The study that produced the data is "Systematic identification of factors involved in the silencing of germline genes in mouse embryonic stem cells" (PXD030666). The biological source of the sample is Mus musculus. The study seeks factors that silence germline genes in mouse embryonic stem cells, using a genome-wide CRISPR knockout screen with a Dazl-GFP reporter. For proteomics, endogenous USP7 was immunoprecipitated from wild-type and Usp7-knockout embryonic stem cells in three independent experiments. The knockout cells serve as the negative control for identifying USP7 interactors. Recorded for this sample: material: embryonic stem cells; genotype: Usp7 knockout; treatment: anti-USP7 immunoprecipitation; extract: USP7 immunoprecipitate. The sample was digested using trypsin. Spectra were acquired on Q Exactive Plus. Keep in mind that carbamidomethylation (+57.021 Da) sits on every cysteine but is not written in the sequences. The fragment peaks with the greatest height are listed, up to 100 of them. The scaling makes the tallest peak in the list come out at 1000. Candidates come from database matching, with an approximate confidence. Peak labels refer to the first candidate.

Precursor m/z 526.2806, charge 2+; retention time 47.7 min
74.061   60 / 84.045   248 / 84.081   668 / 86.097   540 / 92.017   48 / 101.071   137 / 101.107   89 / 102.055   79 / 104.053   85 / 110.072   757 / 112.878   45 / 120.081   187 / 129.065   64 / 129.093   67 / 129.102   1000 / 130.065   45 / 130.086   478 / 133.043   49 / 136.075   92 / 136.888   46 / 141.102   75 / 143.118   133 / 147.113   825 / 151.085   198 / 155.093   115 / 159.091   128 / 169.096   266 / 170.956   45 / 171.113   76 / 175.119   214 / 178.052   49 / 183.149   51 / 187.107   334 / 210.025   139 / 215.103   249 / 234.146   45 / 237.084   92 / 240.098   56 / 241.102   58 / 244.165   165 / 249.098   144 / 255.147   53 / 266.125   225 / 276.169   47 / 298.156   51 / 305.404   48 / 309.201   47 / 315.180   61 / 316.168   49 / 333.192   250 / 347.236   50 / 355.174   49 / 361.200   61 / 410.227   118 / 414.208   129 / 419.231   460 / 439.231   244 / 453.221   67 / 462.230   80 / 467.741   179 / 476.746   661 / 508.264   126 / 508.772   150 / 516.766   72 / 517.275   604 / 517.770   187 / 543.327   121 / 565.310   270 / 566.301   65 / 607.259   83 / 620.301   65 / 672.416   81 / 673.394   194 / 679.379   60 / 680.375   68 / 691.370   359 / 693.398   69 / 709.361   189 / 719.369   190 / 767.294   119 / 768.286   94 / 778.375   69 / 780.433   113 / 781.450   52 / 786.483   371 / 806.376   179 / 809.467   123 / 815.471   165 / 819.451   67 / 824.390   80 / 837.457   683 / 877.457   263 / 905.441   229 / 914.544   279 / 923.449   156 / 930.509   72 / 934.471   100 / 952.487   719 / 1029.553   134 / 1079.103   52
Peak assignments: none made
Ranking: not identified